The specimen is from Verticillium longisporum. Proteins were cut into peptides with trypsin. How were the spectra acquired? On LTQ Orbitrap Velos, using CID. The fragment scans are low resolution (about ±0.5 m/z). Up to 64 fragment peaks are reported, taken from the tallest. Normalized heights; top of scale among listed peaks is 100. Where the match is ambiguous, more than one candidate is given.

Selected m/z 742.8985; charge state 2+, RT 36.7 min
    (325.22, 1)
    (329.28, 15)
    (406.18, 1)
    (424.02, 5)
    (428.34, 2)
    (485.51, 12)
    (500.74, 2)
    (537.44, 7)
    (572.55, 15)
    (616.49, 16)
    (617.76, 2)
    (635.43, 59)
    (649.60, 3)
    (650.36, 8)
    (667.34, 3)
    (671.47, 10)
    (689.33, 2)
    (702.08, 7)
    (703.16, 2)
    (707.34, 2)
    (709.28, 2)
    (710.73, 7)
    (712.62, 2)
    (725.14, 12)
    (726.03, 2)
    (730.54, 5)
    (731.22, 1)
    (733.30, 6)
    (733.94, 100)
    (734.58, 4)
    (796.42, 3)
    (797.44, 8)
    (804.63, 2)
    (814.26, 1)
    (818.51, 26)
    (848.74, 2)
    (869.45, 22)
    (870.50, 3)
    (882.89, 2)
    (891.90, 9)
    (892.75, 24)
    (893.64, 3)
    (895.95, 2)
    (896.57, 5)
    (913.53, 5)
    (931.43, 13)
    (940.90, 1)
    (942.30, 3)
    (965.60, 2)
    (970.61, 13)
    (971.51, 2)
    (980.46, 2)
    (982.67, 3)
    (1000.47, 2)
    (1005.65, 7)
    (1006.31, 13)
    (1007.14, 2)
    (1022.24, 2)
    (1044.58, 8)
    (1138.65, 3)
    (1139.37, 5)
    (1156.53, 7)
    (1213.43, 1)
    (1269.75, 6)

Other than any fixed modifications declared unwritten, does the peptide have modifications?
Reportable modification: yes; oxidation on M7.

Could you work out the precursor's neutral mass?
Neutral mass: 1483.782 Da; formula: (m/z − 1.00728) × 2.

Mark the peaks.
mz,ion
329.28,y3 +GPR
428.34,y4 +V
485.51,y5 +G
572.55,y6 +S
671.47,y7 +V
818.51,y8 +M[Oxidation]
931.43,y9 +L
1044.58,y10 +L
1269.75,y12 +PQ
635.43,y12 2+
667.34,b6
1000.47,b9 +M[Oxidation]VS
1156.53,b11 +GV
537.44,b5-NH3
649.60,b6-H2O
650.36,b6-NH3
796.42,b7-H2O
797.44,b7-NH3
896.57,b8-NH3
982.67,b9-H2O
1138.65,b11-H2O
733.94,p-H2O 2+

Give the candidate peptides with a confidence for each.
1) QSPQLLM[Oxidation]VSGVGPR: 0.99

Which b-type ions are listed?
b6, b9 and b11.